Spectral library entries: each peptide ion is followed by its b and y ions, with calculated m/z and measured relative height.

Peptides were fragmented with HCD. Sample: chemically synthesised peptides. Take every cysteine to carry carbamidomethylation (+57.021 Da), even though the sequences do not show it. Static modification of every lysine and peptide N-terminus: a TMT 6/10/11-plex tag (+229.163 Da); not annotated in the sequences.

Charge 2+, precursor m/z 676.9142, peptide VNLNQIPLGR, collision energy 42
1024.590/32.0 y(9)
911.551/21.0 b(6)
910.547/12.0 y(8)
798.467/84.0 b(5)
797.463/23.0 y(7)
683.420/10.0 y(6)
670.409/74.0 b(4)
556.366/47.0 b(3)
555.361/20.0 y(5)
443.282/100.0 b(2)
442.277/98.0 y(4)
399.235/3.0 y(7)^2
345.224/6.0 y(3)
329.239/57.0 b(1)
232.140/19.0 y(2)
175.119/69.0 y(1)

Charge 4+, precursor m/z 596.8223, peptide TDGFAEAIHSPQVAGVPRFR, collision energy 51
1126.648/3.0 y(10)
1034.536/6.0 b(8)
1029.595/4.0 y(9)
921.452/26.0 b(7)
901.537/8.0 y(8)
850.414/69.0 b(6)
802.468/14.0 y(7)
731.431/7.0 y(6)
721.372/70.0 b(5)
650.335/100.0 b(4)
629.817/2.0 b(10)^2
607.344/8.0 y(11)^2
575.341/23.0 y(4)
563.828/13.0 y(10)^2
515.301/18.0 y(9)^2
503.266/82.0 b(3)
451.272/4.0 y(8)^2
446.245/79.0 b(2)
401.738/4.0 y(7)^2
331.218/17.0 b(1)
322.187/19.0 y(2)
288.174/5.0 y(4)^2
175.119/40.0 y(1)

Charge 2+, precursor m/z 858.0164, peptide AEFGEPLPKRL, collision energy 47
1414.826/2.0 y(10)
1285.783/6.0 y(9)
1138.715/5.0 y(8)
973.519/9.0 b(7)
952.651/28.0 y(6)
860.435/17.0 b(6)
855.598/2.0 y(5)
763.382/42.0 b(5)
742.514/15.0 y(4)
645.461/3.0 y(3)
634.340/35.0 b(4)
577.318/27.0 b(3)
476.829/3.0 y(6)^2
430.250/100.0 b(2)
301.207/89.0 b(1)
288.203/12.0 y(2)

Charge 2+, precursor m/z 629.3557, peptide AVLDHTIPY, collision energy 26
979.577/29.0 b(7)
866.493/12.0 b(6)
765.446/4.0 b(5)
628.387/9.0 b(4)
538.819/3.0 b(8)^2
513.360/1.0 b(3)
490.292/28.0 b(7)^2
433.750/79.0 b(6)^2
392.218/5.0 y(3)
383.226/14.0 b(5)^2
279.134/100.0 y(2)

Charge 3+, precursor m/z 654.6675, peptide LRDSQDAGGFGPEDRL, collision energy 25
1348.613/3.2 y(13)
1018.495/20.0 y(10)
947.458/6.3 y(9)
890.437/3.2 y(8)
837.900/21.1 b(14)^2
833.415/2.1 y(7)
780.386/23.2 b(13)^2
715.865/1.1 b(12)^2
686.347/15.8 y(6)
667.339/17.9 b(11)^2
638.828/23.2 b(10)^2
629.325/7.4 y(5)
614.382/1.1 b(3)
565.294/8.4 b(9)^2
536.783/7.4 b(8)^2
508.272/11.6 b(7)^2
474.233/1.1 y(9)^2
472.754/100.0 b(6)^2
417.211/2.1 y(7)^2
415.240/4.2 b(5)^2
403.230/22.1 y(3)
351.211/2.1 b(4)^2
343.677/2.1 y(6)^2
315.166/4.2 y(5)^2
307.695/27.4 b(3)^2
288.203/25.3 y(2)

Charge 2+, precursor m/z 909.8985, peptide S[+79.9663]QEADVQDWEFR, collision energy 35
1422.628/3.0 y(11)
1294.570/6.0 y(10)
1182.488/7.0 b(8)
1165.527/14.0 y(9)
1094.490/9.0 y(8)
979.463/43.0 y(7)
939.402/5.0 b(6)
880.395/5.0 y(6)
840.334/13.0 b(5)
752.336/7.0 y(5)
725.307/7.0 b(4)
654.270/8.0 b(3)
637.309/100.0 y(4)
451.230/4.0 y(3)
397.169/16.0 b(1)
322.187/62.0 y(2)
175.119/36.0 y(1)

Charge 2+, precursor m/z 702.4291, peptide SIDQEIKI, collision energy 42
1087.656/4.0 y(7)
974.572/12.0 y(6)
915.498/21.0 b(6)
859.545/19.0 y(5)
802.414/71.0 b(5)
731.486/7.0 y(4)
673.372/32.0 b(4)
636.882/7.0 b(7)^2
602.444/24.0 y(3)
545.313/100.0 b(3)
489.360/53.0 y(2)
430.286/18.0 b(2)
317.202/58.0 b(1)

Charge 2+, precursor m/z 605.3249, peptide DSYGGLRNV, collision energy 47
865.453/29.0 y(8)
822.419/16.0 b(6)
778.421/5.0 y(7)
709.335/100.0 b(5)
652.314/44.0 b(4)
615.357/6.0 y(6)
595.292/24.0 b(3)
558.336/4.0 y(5)
546.785/2.0 b(8)^2
489.764/12.0 b(7)^2
433.230/5.0 y(8)^2
432.229/44.0 b(2)
388.230/6.0 y(3)
345.197/47.0 b(1)
232.129/7.0 y(2)
118.086/2.0 y(1)

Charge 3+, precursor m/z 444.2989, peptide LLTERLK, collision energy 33
686.429/23.0 b(4)
557.386/29.0 b(3)
494.821/30.0 y(6)^2
489.360/75.0 y(2)
456.338/46.0 b(2)
421.768/57.0 b(5)^2
387.755/5.0 y(4)^2
376.276/100.0 y(1)
343.254/31.0 b(1)
323.234/55.0 y(3)^2
245.184/8.0 y(2)^2

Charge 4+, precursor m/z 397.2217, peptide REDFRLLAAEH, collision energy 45
777.409/5.0 b(4)
630.341/8.0 b(3)
615.861/2.0 b(8)^2
580.343/4.0 b(7)^2
523.801/4.0 b(6)^2
467.259/11.0 b(5)^2
427.194/3.0 y(4)
410.910/1.0 b(8)^3
389.208/7.0 b(4)^2
387.231/4.0 b(7)^3
356.156/4.0 y(3)
349.536/5.0 b(6)^3
315.674/64.0 b(3)^2
311.842/24.0 b(5)^3
285.119/4.0 y(2)
258.161/5.0 b(2)^2
193.639/10.0 b(1)^2
156.077/100.0 y(1)